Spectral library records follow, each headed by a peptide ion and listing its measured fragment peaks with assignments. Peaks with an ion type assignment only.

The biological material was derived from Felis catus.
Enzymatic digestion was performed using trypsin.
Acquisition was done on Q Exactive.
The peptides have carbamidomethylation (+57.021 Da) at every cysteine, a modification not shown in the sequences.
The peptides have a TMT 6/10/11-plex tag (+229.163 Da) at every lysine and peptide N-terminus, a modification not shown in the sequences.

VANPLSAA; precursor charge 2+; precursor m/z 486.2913
159.077 9 int. SA
161.092 5 y2
230.171 16 cleaved tag
280.166 6 int. PLS-H2O
298.177 3 int. PLS
301.243 4 a1
329.239 8 b1
400.276 14 b2
514.320 100 b3
611.374 2 b4
696.460 3 a5
724.456 3 b5
793.482 3 b6-H2O
811.486 1 b6
P(correct): 99%

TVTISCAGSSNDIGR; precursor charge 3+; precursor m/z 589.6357
112.088 3 imm R-NH3
133.043 39 imm C(cam)
158.092 12 y1-NH3
175.119 30 y1
215.115 11 y2-NH3
230.170 85 cleaved tag
232.141 15 y2
248.071 7 int. SC
317.110 7 int. SND
331.219 17 b1
345.226 44 y3
402.295 4 a2
430.287 31 b2
460.252 10 y4
503.339 7 a3
513.325 33 b3-H2O
531.335 100 b3
574.297 7 y5
616.422 9 a4
626.403 8 b4-H2O
644.419 29 b4
661.328 17 y6
713.439 26 b5-H2O
731.450 16 b5
748.362 15 y7
805.376 53 y8
876.416 29 y9
P(correct): 99%

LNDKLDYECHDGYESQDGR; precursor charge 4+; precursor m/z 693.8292
102.055 12 imm E
110.072 100 imm H
133.043 33 imm C(cam)
136.076 26 imm Y
158.093 9 y1-NH3
175.119 12 y1
229.118 15 int. LD
230.170 40 cleaved tag
232.141 60 y2
253.095 8 int. HD
298.098 6 int. CH
343.255 7 b1
465.294 14 b4++
521.837 7 b5++
562.258 20 y5
572.324 15 b3
579.351 67 b6++
582.241 6 y10++
621.311 29 b11+++
640.316 15 b12+++
660.881 16 b7++
689.329 10 precursor-H2O++++
689.570 6 precursor-NH3++++
691.299 15 y6
725.405 36 b8++
805.421 25 b9++
854.368 10 y7
911.386 41 y8
1026.413 29 y9
P(correct): 99%